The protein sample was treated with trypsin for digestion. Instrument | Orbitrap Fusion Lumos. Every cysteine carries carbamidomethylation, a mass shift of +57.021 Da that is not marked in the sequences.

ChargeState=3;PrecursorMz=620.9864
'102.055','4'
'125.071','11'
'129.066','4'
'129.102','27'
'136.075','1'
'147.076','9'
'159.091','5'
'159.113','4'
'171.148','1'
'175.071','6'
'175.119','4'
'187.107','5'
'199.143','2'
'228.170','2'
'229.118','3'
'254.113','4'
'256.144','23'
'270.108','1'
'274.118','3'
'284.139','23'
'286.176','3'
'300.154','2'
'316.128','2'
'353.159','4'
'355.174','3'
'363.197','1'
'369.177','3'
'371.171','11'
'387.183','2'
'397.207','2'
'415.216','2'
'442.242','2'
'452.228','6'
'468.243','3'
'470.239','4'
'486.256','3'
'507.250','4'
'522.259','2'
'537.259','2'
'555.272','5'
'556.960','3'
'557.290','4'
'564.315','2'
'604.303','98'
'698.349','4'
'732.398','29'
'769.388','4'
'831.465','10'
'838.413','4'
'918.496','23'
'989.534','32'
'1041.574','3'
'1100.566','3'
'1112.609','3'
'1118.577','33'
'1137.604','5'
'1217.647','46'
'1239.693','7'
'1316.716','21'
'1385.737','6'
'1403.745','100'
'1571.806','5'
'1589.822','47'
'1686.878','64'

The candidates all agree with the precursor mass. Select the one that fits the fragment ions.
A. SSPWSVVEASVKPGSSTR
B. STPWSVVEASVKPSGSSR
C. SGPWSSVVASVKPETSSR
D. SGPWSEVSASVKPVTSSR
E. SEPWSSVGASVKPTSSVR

Best fit: A
b and y ions that find a matching peak: 15 for A, 1 for B, 1 for C, 1 for D and 1 for E.

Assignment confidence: near certain
Annotation:
102.055,immonium E
147.076,a2
159.091,immonium W
159.113,internal SV-CO
171.148,internal VV-CO
175.071,b2
175.119,y1
187.107,internal SV
199.143,internal VV
228.170,internal VK
229.118,internal VE
254.113,b3-H2O
256.144,internal PW-CO
274.118,internal WS
284.139,internal PW
286.176,internal SVV
300.154,internal VEA
353.159,internal SPW-H2O
363.197,y3
371.171,internal SPW
387.183,internal VEAS
415.216,internal SVVE
470.239,internal PWSV
507.250,y5
604.303,y6
698.349,internal PWSVVE
732.398,y7
831.465,y8
918.496,y9
989.534,y10
1100.566,y11-H2O
1118.577,y11
1217.647,y12
1316.716,y13
1385.737,y14-H2O
1403.745,y14
1571.806,y15-H2O
1589.822,y15
1686.878,y16